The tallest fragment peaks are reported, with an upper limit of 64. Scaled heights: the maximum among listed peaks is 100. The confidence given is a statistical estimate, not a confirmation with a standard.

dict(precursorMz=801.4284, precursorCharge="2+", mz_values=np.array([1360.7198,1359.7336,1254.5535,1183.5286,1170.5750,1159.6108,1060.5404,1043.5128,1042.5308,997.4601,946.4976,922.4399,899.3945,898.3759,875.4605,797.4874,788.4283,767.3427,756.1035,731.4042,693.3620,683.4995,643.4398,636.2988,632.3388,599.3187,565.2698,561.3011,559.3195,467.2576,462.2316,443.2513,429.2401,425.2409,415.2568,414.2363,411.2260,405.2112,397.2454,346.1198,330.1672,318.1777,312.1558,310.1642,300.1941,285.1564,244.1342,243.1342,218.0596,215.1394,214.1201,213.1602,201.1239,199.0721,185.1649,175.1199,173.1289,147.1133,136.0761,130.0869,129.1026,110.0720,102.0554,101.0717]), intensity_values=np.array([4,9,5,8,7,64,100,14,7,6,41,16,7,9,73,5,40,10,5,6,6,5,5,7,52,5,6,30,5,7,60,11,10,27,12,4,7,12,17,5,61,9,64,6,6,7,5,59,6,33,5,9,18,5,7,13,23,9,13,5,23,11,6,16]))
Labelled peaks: 147.1133 [y1] | 318.1777 [y3] | 405.2112 [y4] | 462.2316 [y5] | 561.3011 [y6] | 632.3388 [y7] | 731.4042 [y8] | 788.4283 [y9] | 875.4605 [y10] | 946.4976 [y11] | 1060.5404 [y12] | 1159.6108 [y13] | 1359.7336 [y15] | 243.1342 [b2] | 330.1672 [b3] | 443.2513 [b4] | 129.1026 [y1-H2O] | 130.0869 [y1-NH3] | 1042.5308 [y12-H2O] | 1043.5128 [y12-NH3] | 312.1558 [b3-H2O] | 425.2409 [b4-H2O] | 215.1394 [a2] | 415.2568 [a4] | 173.1289 [internal-SI-CO] | 185.1649 [internal-IV-CO] | 201.1239 [internal-SI] | 213.1602 [internal-IV] | 214.1201 [internal-VN] | 285.1564 [internal-VNA] | 300.1941 [internal-SIV] | 414.2363 [internal-SIVN] | 102.0554 [E immonium]
First choice: LESIVNASGVAVGSGNK (prob. 0.99)
Calculated monoisotopic mass: 1600.8420 Da; Precursor error: +0.1 ppm; Matched intensity: 79%; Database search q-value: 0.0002; Taxon: Trypanosoma brucei; Precursor neutral mass: 1600.842 Da

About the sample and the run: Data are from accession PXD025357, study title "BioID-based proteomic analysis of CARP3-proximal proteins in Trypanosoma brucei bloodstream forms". Taxon: Trypanosoma brucei. Sample details: material: cells; time: bloodstream form. The proteins underwent trypsin digestion. These spectra were measured on Q Exactive. These are deconvoluted peaks, so an ion of higher charge, the precursor included, can appear at its 1+ m/z.